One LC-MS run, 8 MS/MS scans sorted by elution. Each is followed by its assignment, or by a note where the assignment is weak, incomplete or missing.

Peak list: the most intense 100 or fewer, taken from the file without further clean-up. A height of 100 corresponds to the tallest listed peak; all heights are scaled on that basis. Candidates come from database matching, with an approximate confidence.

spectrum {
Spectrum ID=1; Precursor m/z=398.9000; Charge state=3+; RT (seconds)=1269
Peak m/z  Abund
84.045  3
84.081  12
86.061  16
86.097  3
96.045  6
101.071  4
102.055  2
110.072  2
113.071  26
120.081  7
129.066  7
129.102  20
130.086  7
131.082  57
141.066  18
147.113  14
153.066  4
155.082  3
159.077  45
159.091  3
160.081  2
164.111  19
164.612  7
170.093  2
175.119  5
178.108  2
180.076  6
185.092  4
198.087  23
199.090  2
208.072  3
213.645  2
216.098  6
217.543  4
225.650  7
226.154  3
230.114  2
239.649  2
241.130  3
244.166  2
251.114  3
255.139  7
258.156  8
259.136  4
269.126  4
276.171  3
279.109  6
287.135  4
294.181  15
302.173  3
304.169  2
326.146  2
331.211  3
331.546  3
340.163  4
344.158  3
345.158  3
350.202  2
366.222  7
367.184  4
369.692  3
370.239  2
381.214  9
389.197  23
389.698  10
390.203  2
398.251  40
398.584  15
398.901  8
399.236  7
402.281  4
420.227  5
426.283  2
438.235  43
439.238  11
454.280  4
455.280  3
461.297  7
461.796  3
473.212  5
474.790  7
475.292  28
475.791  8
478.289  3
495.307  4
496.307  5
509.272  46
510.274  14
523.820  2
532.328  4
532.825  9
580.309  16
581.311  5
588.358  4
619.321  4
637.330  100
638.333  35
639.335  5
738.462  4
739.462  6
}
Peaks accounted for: 175.119 = y1, 402.281 = y3, 588.358 = y4, 478.289 = b4, 239.649 = b4^2+, 304.169 = b5^2+, 350.202 = y5-H2O^2+, 438.235 = b7-NH3^2+, 398.901 = parent^3+, 84.045 = immonium E-H2O, 84.081 = immonium K-NH3, 86.097 = immonium L/I, 102.055 = immonium E, 110.072 = immonium H, 159.091 = immonium W, 399.236 = parent^3+ isotope
Call: ARLHEWVKR
P(correct): 90%
Monoisotopic mass: 1193.6782 Da
Share of listed intensity explained: 11%
Bonds covered: 4 of 8
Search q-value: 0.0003
From protein: Constitutive coactivator of PPAR-gamma-like protein 1 (FAM120A, Q6A0A9)

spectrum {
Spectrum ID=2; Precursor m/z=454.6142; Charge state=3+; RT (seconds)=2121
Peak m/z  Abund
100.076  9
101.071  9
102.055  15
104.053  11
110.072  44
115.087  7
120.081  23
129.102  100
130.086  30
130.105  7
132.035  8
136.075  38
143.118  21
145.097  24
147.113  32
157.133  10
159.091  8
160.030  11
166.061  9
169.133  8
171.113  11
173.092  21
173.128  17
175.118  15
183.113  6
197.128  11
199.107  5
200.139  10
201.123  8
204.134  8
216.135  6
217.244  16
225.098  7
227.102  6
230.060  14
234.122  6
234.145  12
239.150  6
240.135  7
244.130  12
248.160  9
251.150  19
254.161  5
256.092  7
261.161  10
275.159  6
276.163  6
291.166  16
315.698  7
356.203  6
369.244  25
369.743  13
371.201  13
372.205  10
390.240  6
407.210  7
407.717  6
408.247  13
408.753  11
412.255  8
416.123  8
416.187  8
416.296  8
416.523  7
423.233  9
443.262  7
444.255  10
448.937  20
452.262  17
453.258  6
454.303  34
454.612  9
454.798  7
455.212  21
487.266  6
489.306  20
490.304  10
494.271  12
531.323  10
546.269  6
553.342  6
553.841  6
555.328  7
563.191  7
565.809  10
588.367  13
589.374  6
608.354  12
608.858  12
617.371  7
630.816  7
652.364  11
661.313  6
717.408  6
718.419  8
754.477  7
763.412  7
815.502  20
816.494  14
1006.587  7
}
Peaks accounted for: 147.113 = y1, 248.160 = y2, 390.240 = y6^2+, 1006.587 = y8, 553.342 = y9^2+, 617.371 = y10^2+, 608.354 = b10^2+, 129.102 = y1-H2O, 130.086 = y1-NH3, 608.858 = y10-NH3^2+, 239.150 = b2-H2O, 240.135 = b2-NH3, 120.081 = b2-H2O^2+, 452.262 = b4-H2O, 448.937 = parent-NH3^3+, 454.612 = parent^3+, 101.071 = immonium Q, 136.075 = immonium Y, 130.105 = y1-H2O isotope, 553.841 = y9^2+ isotope
Call: KQVNIYRLVTK
P(correct): 99%
Monoisotopic mass: 1360.8191 Da
Share of listed intensity explained: 29%
Bonds covered: 6 of 10
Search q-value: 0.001

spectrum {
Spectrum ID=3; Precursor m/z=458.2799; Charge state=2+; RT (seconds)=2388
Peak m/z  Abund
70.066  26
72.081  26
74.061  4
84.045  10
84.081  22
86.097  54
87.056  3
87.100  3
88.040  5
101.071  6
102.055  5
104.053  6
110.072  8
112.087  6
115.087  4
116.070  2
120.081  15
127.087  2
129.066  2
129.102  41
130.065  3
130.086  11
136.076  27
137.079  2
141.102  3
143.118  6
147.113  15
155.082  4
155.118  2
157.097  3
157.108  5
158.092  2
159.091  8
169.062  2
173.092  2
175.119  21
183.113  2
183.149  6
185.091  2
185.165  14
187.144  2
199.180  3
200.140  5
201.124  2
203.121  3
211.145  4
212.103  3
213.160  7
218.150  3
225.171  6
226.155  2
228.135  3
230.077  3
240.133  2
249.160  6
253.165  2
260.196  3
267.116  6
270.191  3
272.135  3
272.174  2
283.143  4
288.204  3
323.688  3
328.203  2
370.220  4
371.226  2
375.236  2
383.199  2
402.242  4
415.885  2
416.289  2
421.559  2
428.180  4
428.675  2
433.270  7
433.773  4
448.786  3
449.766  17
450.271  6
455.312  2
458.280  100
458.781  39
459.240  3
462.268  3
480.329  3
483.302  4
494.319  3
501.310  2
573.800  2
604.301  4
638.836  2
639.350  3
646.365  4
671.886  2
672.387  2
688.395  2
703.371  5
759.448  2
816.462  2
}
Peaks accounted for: 175.119 = y1, 646.365 = y5, 323.688 = y5^2+, 759.448 = y6, 270.191 = b2, 480.329 = b4, 157.108 = y1-H2O, 158.092 = y1-NH3, 272.135 = y2-NH3, 253.165 = b2-NH3, 449.766 = parent-NH3^2+, 458.280 = parent^2+, 70.066 = immonium P, 86.097 = immonium L/I, 87.056 = immonium N, 112.087 = immonium R-NH3, 120.081 = immonium F, 87.100 = immonium L/I isotope, 450.271 = parent-NH3^2+ isotope, 458.781 = parent^2+ isotope
Call: RLPIFNR
P(correct): 65%

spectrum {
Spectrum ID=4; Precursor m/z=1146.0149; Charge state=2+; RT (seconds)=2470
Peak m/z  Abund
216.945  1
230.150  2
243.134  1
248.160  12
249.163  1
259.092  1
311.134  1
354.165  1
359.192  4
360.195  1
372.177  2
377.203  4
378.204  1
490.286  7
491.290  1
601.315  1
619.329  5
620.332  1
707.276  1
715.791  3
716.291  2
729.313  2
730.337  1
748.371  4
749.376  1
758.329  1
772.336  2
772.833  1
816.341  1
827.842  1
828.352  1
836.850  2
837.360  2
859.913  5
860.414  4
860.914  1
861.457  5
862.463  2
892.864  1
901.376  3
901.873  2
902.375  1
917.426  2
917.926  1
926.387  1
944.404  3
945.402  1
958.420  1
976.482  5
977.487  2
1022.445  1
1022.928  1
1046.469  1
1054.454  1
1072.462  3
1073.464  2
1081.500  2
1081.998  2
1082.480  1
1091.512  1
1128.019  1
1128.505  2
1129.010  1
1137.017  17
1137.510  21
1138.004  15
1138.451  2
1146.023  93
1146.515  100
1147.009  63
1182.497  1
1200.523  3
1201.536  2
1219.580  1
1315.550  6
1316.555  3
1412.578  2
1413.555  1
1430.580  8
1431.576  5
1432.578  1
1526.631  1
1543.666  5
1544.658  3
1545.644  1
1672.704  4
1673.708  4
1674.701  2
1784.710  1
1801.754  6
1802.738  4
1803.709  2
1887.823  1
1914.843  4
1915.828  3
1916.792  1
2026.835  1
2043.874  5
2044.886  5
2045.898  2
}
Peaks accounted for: 248.160 = y2, 377.203 = y3, 490.286 = y4, 619.329 = y5, 748.371 = y6, 861.457 = y7, 976.482 = y8, 1091.512 = y9, 1219.580 = y10, 859.913 = y14^2+, 917.426 = y15^2+, 1081.500 = y18^2+, 729.313 = b6, 816.341 = b7, 944.404 = b8, 1072.462 = b9, 1200.523 = b10, 1315.550 = b11, 1430.580 = b12, 715.791 = b12^2+, 1543.666 = b13, 772.336 = b13^2+, 1672.704 = b14, 836.850 = b14^2+, 1801.754 = b15, 901.376 = b15^2+, 1914.843 = b16, 2043.874 = b17, 1022.445 = b17^2+, 230.150 = y2-H2O, 359.192 = y3-H2O, 601.315 = y5-H2O, 311.134 = b3-H2O, 926.387 = b8-H2O, 1054.454 = b9-H2O, 1412.578 = b12-H2O, 1413.555 = b12-NH3, 707.276 = b12-NH3^2+, 1526.631 = b13-NH3, 827.842 = b14-H2O^2+, 828.352 = b14-NH3^2+, 1784.710 = b15-NH3, 892.864 = b15-NH3^2+, 2026.835 = b17-NH3, 1137.017 = parent-H2O^2+, 1146.023 = parent^2+, 243.134 = internal IE, 259.092 = internal EE, 354.165 = internal IEE-H2O, 372.177 = internal IEE, 249.163 = y2 isotope, 360.195 = y3-H2O isotope, 378.204 = y3 isotope, 491.290 = y4 isotope, 620.332 = y5 isotope, 716.291 = b12^2+ isotope, 749.376 = y6 isotope, 772.833 = b13^2+ isotope, 860.414 = y14^2+ isotope, 860.914 = y14^2+ 2nd isotope, 862.463 = y7 isotope, 901.873 = b15^2+ isotope, 902.375 = b15^2+ 2nd isotope, 917.926 = y15^2+ isotope, 945.402 = b8 isotope, 977.487 = y8 isotope, 1073.464 = b9 isotope, 1081.998 = y18^2+ isotope, 1137.510 = parent-H2O^2+ isotope, 1138.004 = parent-H2O^2+ 2nd isotope, 1146.515 = parent^2+ isotope, 1147.009 = parent^2+ 2nd isotope, 1201.536 = b10 isotope, 1316.555 = b11 isotope, 1431.576 = b12 isotope, 1432.578 = b12 2nd isotope, 1544.658 = b13 isotope, 1673.708 = b14 isotope, 1674.701 = b14 2nd isotope, 2044.886 = b17 isotope, 2045.898 = b17 2nd isotope
Call: EAQEDRSQQQDDIEELETK
P(correct): 99%
Monoisotopic mass: 2290.0197 Da
Share of listed intensity explained: 95%
Bonds covered: 15 of 18
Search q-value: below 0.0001
From protein: Serine/threonine-protein kinase WNK1 (Wnk1, P83741)

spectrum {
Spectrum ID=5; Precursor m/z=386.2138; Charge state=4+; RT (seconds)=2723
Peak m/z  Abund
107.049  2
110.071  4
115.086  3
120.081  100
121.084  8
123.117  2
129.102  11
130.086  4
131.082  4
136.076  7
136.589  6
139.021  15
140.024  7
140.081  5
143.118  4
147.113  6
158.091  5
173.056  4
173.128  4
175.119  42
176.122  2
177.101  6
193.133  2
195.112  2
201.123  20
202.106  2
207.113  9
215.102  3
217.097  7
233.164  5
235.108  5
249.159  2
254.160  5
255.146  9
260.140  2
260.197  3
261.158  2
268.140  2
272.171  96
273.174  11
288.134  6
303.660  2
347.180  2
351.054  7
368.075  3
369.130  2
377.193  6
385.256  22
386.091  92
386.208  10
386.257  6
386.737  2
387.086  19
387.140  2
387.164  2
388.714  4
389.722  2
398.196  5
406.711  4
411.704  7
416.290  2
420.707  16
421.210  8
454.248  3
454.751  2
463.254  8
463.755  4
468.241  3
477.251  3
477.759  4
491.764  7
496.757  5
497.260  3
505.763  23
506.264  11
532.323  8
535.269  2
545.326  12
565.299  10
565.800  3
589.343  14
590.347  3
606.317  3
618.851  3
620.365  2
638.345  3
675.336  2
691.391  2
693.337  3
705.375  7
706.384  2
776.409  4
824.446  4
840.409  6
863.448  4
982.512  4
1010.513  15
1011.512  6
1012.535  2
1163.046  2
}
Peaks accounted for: 175.119 = y1, 272.171 = y2, 136.589 = y2^2+, 193.133 = y3^2+, 532.323 = y4, 589.343 = y5, 618.851 = y11^2+, 235.108 = b2, 377.193 = b7^2+, 840.409 = b8, 420.707 = b8^2+, 477.251 = b9^2+, 1010.513 = b10, 505.763 = b10^2+, 158.091 = y1-NH3, 254.160 = y2-H2O, 255.146 = y2-NH3, 217.097 = b2-H2O, 288.134 = b3-H2O, 411.704 = b8-H2O^2+, 468.241 = b9-H2O^2+, 496.757 = b10-H2O^2+, 207.113 = a2, 173.128 = internal SL-CO, 201.123 = internal SL, 233.164 = internal FL-CO, 261.158 = internal FL, 110.071 = immonium H, 120.081 = immonium F, 121.084 = immonium F isotope, 176.122 = y1 isotope, 273.174 = y2 isotope, 421.210 = b8^2+ isotope, 497.260 = b10-H2O^2+ isotope, 506.264 = b10^2+ isotope, 590.347 = y5 isotope, 1011.512 = b10 isotope
Call: FSAPRHGSLGFLPR
P(correct): 99%
Monoisotopic mass: 1540.8263 Da
Share of listed intensity explained: 56%
Bonds covered: 9 of 13
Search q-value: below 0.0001
From protein: Large ribosomal subunit protein uL3 (Rpl3, P27659)

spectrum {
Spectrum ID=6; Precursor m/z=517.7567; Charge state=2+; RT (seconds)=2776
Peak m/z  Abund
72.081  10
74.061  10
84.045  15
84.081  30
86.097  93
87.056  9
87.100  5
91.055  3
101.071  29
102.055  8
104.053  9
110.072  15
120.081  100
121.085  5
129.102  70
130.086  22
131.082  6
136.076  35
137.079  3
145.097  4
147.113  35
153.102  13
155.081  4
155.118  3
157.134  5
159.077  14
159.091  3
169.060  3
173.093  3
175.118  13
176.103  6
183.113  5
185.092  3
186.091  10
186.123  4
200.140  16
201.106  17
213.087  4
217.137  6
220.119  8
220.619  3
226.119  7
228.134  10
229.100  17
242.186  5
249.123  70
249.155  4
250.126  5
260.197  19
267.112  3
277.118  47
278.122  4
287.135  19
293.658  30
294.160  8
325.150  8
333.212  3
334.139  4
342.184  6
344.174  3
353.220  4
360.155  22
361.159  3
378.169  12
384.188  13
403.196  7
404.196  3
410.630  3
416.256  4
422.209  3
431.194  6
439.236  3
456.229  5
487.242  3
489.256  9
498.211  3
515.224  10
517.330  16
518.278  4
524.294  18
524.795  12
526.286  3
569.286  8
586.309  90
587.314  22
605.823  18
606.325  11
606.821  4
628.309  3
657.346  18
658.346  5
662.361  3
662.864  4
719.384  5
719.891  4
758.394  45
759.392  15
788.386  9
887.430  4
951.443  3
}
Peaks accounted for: 175.118 = y1, 489.256 = y4, 586.309 = y5, 293.658 = y5^2+, 657.346 = y6, 758.394 = y7, 887.430 = y8, 277.118 = b2, 378.169 = b3, 344.174 = y2-NH3, 569.286 = y5-NH3, 360.155 = b3-H2O, 431.194 = b4-H2O, 249.123 = a2, 226.119 = internal APG, 74.061 = immonium T, 84.045 = immonium E-H2O, 102.055 = immonium E, 120.081 = immonium F, 159.091 = immonium W, 121.085 = immonium F isotope, 250.126 = a2 isotope, 278.122 = b2 isotope, 294.160 = y5^2+ isotope, 361.159 = b3-H2O isotope, 587.314 = y5 isotope, 658.346 = y6 isotope, 759.392 = y7 isotope
Call: FETAPGAWR
P(correct): 99%
Monoisotopic mass: 1033.4981 Da
Share of listed intensity explained: 43%
Bonds covered: 6 of 8
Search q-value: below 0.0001
From protein: Ubiquitin-associated protein 2-like (Ubap2l, Q80X50)
Looks chimeric with: TGQPMINLYTDRETGKLK, charge 4, m/z 517.02; its peaks: 147.113 = y1, 159.077 = b2, 260.197 = y2, 287.135 = b3, 384.188 = b4, 515.224 = b5, 628.309 = b6

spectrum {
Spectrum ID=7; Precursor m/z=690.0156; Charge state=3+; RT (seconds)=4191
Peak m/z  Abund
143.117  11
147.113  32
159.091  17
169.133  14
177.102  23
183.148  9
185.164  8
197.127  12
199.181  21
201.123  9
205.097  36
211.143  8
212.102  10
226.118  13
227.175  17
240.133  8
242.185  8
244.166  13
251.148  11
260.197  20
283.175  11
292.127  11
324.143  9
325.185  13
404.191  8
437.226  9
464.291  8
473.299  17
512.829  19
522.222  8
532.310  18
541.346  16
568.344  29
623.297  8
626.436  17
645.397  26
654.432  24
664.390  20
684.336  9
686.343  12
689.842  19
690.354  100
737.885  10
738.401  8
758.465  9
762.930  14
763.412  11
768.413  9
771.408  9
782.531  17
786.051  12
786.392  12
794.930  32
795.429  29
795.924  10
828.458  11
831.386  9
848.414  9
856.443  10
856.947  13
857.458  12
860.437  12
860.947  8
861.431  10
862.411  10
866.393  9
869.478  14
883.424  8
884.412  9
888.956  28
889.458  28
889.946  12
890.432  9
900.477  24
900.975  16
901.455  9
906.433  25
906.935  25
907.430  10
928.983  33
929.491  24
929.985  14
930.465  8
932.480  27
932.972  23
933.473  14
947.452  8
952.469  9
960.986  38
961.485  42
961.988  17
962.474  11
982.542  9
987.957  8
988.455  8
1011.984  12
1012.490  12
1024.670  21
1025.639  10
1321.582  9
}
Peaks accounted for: 147.113 = y1, 260.197 = y2, 532.310 = y5, 645.397 = y6, 758.465 = y7, 664.390 = y12^2+, 794.930 = y14^2+, 860.437 = y15^2+, 888.956 = y16^2+, 932.480 = y17^2+, 960.986 = y18^2+, 205.097 = b2, 292.127 = b3, 242.185 = y2-H2O, 762.930 = y14-CH4SO^2+, 900.477 = y17-CH4SO^2+, 928.983 = y18-CH4SO^2+, 952.469 = b18-H2O^2+, 177.102 = a2, 684.336 = parent-NH3^3+, 795.429 = y14^2+ isotope, 795.924 = y14^2+ 2nd isotope, 889.458 = y16^2+ isotope, 900.975 = y17-CH4SO^2+ isotope, 929.491 = y18-CH4SO^2+ isotope, 929.985 = y18-CH4SO^2+ 2nd isotope, 961.485 = y18^2+ isotope, 961.988 = y18^2+ 2nd isotope
Call: FGSGMNM(ox)GRINEILSNALK
P(correct): 90%
Alternatives: FGSGM(ox)NMGRINEILSNALK - 5%
The fragments leave the site open.
Monoisotopic mass: 2067.0241 Da
Share of listed intensity explained: 38%
Bonds covered: 11 of 18
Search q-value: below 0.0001
From protein: Heterogeneous nuclear ribonucleoprotein M (Hnrnpm, Q9D0E1)

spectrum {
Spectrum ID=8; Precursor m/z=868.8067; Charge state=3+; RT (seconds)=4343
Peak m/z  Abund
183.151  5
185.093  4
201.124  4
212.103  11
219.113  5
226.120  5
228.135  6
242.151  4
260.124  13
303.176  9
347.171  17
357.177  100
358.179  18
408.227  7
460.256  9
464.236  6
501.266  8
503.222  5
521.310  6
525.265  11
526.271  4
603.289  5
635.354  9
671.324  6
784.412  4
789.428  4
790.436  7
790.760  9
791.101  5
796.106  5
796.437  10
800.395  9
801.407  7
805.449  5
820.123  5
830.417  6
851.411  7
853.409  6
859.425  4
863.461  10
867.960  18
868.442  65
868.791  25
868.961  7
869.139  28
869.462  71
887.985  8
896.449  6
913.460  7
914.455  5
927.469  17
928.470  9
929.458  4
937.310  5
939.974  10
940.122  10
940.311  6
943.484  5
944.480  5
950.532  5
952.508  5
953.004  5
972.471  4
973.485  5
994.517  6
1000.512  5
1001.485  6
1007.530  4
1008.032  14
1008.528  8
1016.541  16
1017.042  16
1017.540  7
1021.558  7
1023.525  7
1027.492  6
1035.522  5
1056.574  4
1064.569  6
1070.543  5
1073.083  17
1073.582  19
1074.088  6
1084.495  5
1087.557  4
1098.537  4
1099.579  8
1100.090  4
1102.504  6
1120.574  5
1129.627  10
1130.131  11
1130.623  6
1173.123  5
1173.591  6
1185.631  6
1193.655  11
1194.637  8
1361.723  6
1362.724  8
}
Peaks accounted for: 887.985 = y14^2+, 952.508 = y15^2+, 1016.541 = y16^2+, 1073.083 = y17^2+, 1129.627 = y18^2+, 1193.655 = y19^2+, 796.106 = y19^3+, 219.113 = b2, 347.171 = b3, 460.256 = b4, 1099.579 = b18^2+, 1173.123 = b19^2+, 1007.530 = y16-H2O^2+, 1008.032 = y16-NH3^2+, 1064.569 = y17-NH3^2+, 1070.543 = b9-NH3, 357.177 = internal LNE, 358.179 = internal LNE isotope, 796.437 = y19^3+ isotope, 953.004 = y15^2+ isotope, 1008.528 = y16-NH3^2+ isotope, 1017.042 = y16^2+ isotope, 1017.540 = y16^2+ 2nd isotope, 1073.582 = y17^2+ isotope, 1074.088 = y17^2+ 2nd isotope, 1100.090 = b18^2+ isotope, 1130.131 = y18^2+ isotope, 1130.623 = y18^2+ 2nd isotope
Call: FAQLIQEKEIEIDRLNEQFIK
P(correct): 99%
Monoisotopic mass: 2603.3959 Da
Share of listed intensity explained: 36%
Bonds covered: 8 of 20
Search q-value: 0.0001
From protein: A-kinase anchor protein 9 (Akap9, Q70FJ1)

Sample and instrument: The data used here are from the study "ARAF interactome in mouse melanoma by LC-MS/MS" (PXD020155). Sample from Mus musculus. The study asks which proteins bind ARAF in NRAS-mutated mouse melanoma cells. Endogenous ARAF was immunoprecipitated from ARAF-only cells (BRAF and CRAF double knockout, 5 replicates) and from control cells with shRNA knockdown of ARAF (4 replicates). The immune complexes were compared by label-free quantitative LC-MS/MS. Conditions of this sample: strain: NRAS-mutated mouse melanoma cells; material: cultured melanoma cells; medium: HAM F-12 with 10% fetal bovine serum; extract: anti-ARAF immunoprecipitation, on-bead tryptic digest. Proteolytic enzyme: trypsin. Setup: Q Exactive HF-X, HCD.